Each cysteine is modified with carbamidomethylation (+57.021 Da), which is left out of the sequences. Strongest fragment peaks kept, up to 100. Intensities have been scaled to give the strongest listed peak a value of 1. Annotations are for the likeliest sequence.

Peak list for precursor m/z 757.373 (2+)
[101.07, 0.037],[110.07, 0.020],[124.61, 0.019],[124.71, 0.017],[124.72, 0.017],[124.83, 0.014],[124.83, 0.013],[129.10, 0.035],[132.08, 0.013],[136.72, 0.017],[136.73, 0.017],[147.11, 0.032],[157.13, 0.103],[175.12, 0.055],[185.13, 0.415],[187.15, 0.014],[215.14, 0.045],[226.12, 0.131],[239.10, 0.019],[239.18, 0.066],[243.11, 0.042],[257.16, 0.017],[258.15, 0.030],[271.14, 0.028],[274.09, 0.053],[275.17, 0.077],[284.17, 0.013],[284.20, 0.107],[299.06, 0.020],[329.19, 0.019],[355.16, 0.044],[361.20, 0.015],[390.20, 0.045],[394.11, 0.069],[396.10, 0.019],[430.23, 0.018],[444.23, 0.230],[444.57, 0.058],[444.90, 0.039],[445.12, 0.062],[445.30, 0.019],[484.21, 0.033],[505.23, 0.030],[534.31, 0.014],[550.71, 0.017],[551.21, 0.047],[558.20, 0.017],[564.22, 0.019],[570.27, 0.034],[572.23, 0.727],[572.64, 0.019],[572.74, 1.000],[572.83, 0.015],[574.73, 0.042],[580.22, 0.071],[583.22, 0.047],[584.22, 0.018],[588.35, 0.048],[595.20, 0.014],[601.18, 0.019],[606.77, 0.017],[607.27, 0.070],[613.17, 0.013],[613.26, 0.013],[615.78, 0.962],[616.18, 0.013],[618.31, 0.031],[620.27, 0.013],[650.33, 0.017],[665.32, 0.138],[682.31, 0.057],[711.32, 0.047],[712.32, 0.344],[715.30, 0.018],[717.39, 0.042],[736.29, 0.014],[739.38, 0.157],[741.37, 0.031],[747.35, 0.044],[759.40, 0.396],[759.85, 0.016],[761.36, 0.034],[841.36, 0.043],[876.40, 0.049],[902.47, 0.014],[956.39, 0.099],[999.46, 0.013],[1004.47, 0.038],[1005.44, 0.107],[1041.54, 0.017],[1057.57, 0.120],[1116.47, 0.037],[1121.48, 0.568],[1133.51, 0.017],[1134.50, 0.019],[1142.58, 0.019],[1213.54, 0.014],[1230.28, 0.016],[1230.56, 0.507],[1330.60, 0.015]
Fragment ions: 101.07 = Q immonium, 129.10 = y1-H2O, 147.11 = y1, 157.13 = a2, 185.13 = b2, 257.16 = y2-H2O, 258.15 = y2-NH3, 275.17 = y2, 284.20 = b3, 355.16 = int(PQE), 390.20 = y3, 484.21 = int(PQEE), 505.23 = y4, 606.77 = y10-H2O 2+, 607.27 = y10-NH3 2+, 615.78 = y10 2+, 618.31 = y5, 665.32 = y11 2+, 876.40 = y7, 1005.44 = y8, 1116.47 = y9-NH3, 1133.51 = y9, 1213.54 = y10-NH3, 1230.56 = y10
Sequences that fit:
- ALVPQEEELDDQK (99%)
PTMs: none
Matched intensity: 35%
From protein: X-ray repair cross-complementing protein 6 (XRCC6, P12956)
Position in protein: 412-424
Taxon: Homo sapiens
Precursor neutral mass: 1512.731 Da
Residues whose order the peaks leave open: A1-L2

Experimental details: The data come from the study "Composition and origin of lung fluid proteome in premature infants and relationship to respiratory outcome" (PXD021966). Taxonomy: Homo sapiens. The sample: material: tracheal aspirate; clinical group: intubated premature infant with lung injury. Proteins were cut into peptides with trypsin. The instrument in this experiment was Q Exactive; ions were fragmented by HCD.